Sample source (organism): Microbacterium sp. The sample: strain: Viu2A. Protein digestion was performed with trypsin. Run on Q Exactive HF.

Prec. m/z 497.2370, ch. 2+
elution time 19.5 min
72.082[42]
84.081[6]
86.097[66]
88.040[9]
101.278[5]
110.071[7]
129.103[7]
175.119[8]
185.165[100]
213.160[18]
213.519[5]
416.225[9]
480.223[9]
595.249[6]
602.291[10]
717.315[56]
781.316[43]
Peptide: VIDADTGM[+15.9949]R (0.99)
Calculated mass: 992.4597 Da
Precursor error: -0.2 ppm
Explained intensity: 93%
Backbone bonds with an ion: 4 of 8
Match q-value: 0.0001
Neutral mass: 992.459 Da
Residues the ladder does not order: V1-I2, D3-A4, T6-M8
Interpreted peaks: 175.119 y1; 480.223 y4; 595.249 y5; 781.316 y7; 213.160 b2; 416.225 y4-CH4SO; 602.291 y6-CH4SO; 717.315 y7-CH4SO; 185.165 a2; 72.082 imm(V); 86.097 imm(L/I); 88.040 imm(D)